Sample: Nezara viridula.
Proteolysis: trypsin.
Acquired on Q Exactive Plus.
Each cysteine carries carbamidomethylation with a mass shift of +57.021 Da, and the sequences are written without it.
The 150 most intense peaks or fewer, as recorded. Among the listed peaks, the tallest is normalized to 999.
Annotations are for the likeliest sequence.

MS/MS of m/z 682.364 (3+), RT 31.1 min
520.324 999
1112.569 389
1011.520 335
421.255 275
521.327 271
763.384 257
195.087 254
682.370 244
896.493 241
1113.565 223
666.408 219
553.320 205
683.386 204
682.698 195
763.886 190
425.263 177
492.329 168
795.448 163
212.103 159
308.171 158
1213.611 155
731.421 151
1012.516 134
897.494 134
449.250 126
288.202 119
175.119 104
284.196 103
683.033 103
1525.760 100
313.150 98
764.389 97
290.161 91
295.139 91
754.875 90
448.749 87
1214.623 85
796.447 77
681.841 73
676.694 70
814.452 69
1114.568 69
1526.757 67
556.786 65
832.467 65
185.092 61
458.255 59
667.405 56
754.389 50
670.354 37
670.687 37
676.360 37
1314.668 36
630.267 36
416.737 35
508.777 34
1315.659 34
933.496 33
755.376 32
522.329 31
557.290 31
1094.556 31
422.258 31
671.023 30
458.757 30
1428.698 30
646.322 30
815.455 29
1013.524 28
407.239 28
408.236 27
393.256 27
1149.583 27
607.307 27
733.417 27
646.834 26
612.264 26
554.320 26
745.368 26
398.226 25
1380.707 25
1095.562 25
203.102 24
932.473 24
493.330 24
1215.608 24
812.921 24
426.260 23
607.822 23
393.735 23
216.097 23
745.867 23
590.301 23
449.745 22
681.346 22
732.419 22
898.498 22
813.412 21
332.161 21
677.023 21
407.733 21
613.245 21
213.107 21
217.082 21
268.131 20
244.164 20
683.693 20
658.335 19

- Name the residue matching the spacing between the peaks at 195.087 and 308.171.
  The separation is 113.084, consistent with leucine or isoleucine (L/I) at residue mass 113.084.

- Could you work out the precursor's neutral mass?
  2044.070 Da [(m/z − 1.00728) × 3].

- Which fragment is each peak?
  175.12,y1
185.09,internal-TT-H2O
195.09,b2
203.10,internal-TT
212.10,internal-PN
213.11,internal-PN+i
216.10,internal-NT
217.08,internal-TD
284.20,internal-GLL
288.20,y2
290.16,b3-H2O
295.14,internal-PNT-H2O
308.17,b3
313.15,internal-PNT
398.23,y6^2
407.73,b8-H2O^2
408.24,y3-NH3
416.74,b8^2
421.26,b4
422.26,b4+i
425.26,y3
448.75,y7^2
458.26,b9-H2O^2
458.76,b9-H2O^2+i
492.33,a5
493.33,a5+i
508.78,b10-H2O^2
520.32,b5
521.33,b5+i
522.33,b5+2i
553.32,y4
554.32,y4+i
556.79,y9^2
557.29,y9^2+i
607.31,y10^2
666.41,y5
676.36,p-H2O^3
676.69,p-NH3^3
677.02,p-NH3^3+i
731.42,b7
732.42,b7+i
754.39,y13-H2O^2
754.88,y13-NH3^2
755.38,y13-NH3^2+i
763.38,y13^2
763.89,y13^2+i
764.39,y13^2+2i
795.45,y6
796.45,y6+i
812.92,y14^2
814.45,b8-H2O
815.46,b8-H2O+i
832.47,b8
896.49,y7
897.49,y7+i
898.50,y7+2i
1011.52,y8
1012.52,y8+i
1013.52,y8+2i
1094.56,y9-H2O
1095.56,y9-H2O+i
1112.57,y9
1113.57,y9+i
1114.57,y9+2i
1149.58,b11
1213.61,y10
1214.62,y10+i
1314.67,y11
1428.70,y12
1525.76,y13
1526.76,y13+i

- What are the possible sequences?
  HGLLVPNTTTDTELQHLR
Estimated confidence: 0.99

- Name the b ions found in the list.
  b2, b3, b4, b5, b7, b8 and b11.

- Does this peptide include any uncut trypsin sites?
  Missed sites: 0.

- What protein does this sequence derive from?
  Eukaryotic translation initiation factor 6 (EIF6, A0A9P0DV65), residues 68 to 85.

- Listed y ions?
  y1, y2, y3, y4, y5, y6, y7, y8, y9, y10, y11, y12, y13 and y14.